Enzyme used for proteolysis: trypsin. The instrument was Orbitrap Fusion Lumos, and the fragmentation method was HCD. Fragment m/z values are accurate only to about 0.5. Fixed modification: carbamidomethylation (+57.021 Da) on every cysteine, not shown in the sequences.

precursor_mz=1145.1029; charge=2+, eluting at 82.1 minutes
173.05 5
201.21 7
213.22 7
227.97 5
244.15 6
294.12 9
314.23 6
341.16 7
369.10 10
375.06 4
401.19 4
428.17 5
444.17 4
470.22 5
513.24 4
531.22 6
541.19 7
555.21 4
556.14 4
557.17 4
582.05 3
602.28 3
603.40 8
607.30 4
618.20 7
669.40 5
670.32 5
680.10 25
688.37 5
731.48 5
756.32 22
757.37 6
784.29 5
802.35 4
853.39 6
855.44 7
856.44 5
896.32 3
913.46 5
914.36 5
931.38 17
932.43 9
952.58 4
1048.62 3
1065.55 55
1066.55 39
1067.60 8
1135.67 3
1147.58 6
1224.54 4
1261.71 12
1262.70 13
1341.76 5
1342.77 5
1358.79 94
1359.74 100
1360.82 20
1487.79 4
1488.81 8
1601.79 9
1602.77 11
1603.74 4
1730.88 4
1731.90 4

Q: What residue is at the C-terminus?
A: Proline, P.

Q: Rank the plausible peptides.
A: SLLSSAENEPPVPLVSNWRPP - 99%

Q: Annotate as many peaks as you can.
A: a2 173.05; b2 201.21; y2 213.22; b3 314.23; y3 369.10; b4 401.19; b5-H2O 470.22; a6 531.22; b6-H2O 541.19; y4 555.21; y5 669.40; b7-H2O 670.32; y12²⁺ 680.10; b7 688.37; y6 756.32; y6+i 757.37; b8-H2O 784.29; b8 802.35; y7 855.44; y7+i 856.44; b9-H2O 913.46; b9-NH3 914.36; b9 931.38; b9+i 932.43; y9-NH3 1048.62; y9 1065.55; y9+i 1066.55; y10-NH3 1147.58; b12 1224.54; y11 1261.71; y12-NH3 1341.76; y12-NH3+i 1342.77; y12 1358.79; y12+i 1359.74; y13 1487.79; y14 1601.79; b16-H2O 1602.77; y15 1730.88; y15+i 1731.90

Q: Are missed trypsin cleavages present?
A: No.

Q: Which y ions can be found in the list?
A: y2, y3, y4, y5, y6, y7, y9, y11, y12, y13, y14 and y15.

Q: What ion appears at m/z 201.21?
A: You are looking at b2 at m/z 201.21, which corresponds to the first 2 residues (SL), charge 1+.

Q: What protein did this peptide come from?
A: Carbonic anhydrase 3 (CA3, P07451), residues 227 to 247.